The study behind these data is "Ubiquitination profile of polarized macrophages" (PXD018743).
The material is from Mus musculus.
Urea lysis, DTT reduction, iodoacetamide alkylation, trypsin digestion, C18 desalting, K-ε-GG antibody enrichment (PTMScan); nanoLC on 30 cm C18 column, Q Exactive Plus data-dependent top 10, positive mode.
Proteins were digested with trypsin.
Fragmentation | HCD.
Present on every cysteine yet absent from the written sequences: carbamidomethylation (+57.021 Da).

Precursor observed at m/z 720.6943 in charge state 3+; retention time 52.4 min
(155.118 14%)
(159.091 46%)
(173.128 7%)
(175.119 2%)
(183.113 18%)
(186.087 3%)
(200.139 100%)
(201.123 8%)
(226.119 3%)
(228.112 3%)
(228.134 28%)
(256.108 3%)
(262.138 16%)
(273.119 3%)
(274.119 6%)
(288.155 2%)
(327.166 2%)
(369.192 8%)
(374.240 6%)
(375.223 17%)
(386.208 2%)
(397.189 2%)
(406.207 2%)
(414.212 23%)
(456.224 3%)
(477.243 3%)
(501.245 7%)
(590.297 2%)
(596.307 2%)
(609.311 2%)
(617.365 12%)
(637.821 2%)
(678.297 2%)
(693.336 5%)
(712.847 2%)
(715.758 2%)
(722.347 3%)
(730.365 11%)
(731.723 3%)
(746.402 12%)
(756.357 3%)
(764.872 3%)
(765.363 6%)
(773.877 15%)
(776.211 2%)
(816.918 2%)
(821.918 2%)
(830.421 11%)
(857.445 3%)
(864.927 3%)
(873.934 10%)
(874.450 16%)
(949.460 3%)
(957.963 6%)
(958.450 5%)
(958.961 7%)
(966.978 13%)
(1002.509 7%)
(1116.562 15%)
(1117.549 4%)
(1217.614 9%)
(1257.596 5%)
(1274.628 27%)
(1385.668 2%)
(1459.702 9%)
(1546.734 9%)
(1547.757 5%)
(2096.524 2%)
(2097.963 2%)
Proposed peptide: NLWSLSGQGTNQQEK(gg)LDK
How sure: 0.99
PTMs: a diglycine remnant of ubiquitin on K15
Chemical formula: C91H146N28O33
Theoretical neutral mass: 2159.0607 Da
Mass error: +0.2 ppm
Cleavages seen: 14 of 17
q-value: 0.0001
Species: Mus musculus
Residues the ladder does not order: N1-L2, G7-Q8, D17-K18
Peak identities: 262.138 (y2 +DK) | 375.223 (y3 +L) | 617.365 (y4 +K(gg)) | 746.402 (y5 +E) | 874.450 (y6 +Q) | 1002.509 (y7 +Q) | 1116.562 (y8 +N) | 1217.614 (y9 +T) | 609.311 (y9^2) | 1274.628 (y10 +G) | 637.821 (y10^2) | 1459.702 (y12 +GQ) | 730.365 (y12^2) | 1546.734 (y13 +S) | 773.877 (y13^2) | 830.421 (y14^2 +L) | 873.934 (y15^2 +S) | 966.978 (y16^2 +W) | 228.134 (b2 +NL) | 414.212 (b3 +W) | 501.245 (b4 +S) | 857.445 (y6-17) | 1257.596 (y10-17) | 1385.668 (y11-17) | 693.336 (y11-17^2) | 764.872 (y13-18^2) | 765.363 (y13-17^2) | 821.918 (y14-17^2) | 864.927 (y15-18^2) | 957.963 (y16-18^2) | 958.450 (y16-17^2) | 397.189 (b3-17) | 200.139 (a2) | 173.128 (int(SL-28)) | 183.113 (int(SL-18)) | 186.087 (int(GQ)) | 201.123 (int(SL)) | 256.108 (int(WS-18)) | 273.119 (int(SGQ)) | 274.119 (int(WS)) | 288.155 (int(SLS)) | 159.091 (immonium W)